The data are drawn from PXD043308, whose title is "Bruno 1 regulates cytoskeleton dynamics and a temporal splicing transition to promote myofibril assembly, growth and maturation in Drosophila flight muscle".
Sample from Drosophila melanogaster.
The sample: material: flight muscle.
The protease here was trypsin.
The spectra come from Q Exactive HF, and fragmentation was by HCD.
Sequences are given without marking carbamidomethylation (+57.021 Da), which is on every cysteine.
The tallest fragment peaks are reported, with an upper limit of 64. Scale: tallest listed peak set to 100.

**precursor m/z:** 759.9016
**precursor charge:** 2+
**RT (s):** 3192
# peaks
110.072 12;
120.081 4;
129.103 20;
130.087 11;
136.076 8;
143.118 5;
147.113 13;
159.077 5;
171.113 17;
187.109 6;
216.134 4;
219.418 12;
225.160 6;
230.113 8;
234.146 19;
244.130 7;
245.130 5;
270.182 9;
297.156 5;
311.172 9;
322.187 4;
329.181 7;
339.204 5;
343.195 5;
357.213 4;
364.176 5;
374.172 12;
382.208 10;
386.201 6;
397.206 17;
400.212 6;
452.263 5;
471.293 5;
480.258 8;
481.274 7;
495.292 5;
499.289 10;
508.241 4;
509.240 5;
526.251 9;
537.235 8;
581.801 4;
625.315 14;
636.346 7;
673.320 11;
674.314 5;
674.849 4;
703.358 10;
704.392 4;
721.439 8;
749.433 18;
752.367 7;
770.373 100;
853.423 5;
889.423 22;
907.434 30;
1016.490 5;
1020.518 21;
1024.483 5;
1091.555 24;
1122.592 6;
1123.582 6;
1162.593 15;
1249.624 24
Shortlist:
1. LGVSAALHPFEYSK (confidence 99%)
Mods: none
Formula: C71H107N17O20
Precursor error: +0.5 ppm
Matched intensity: 83%
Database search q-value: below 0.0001
Protein match: LD43650p (Mtch, Q9V3Y4)
Taxon: Drosophila melanogaster
Measured neutral mass: 1517.789 Da
Ions assigned:
y1	147.11
y2	234.15
y3	397.21
y4	526.25
y5	673.32
y6	770.37
y7	907.43
y8	1020.52
y9	1091.56
y10	1162.59
y10 2+	581.80
y11	1249.62
y11 2+	625.32
y12 2+	674.85
y13 2+	703.36
b2	171.11
b3	270.18
b4	357.21
b6	499.29
b8	749.43
b11	1122.59
y1-H2O	129.10
y1-NH3	130.09
y2-H2O	216.13
y4-H2O	508.24
y6-H2O	752.37
y7-H2O	889.42
b4-H2O	339.20
b6-H2O	481.27
a2	143.12
a6	471.29
a8	721.44
internal SA	159.08
internal VS	187.11
internal SAA	230.11
internal GVS	244.13
internal PF	245.13
internal ALH	322.19
internal VSAA	329.18
internal SAAL	343.20
internal PFE	374.17
internal PFEY	537.24
immonium H	110.07
immonium F	120.08
immonium Y	136.08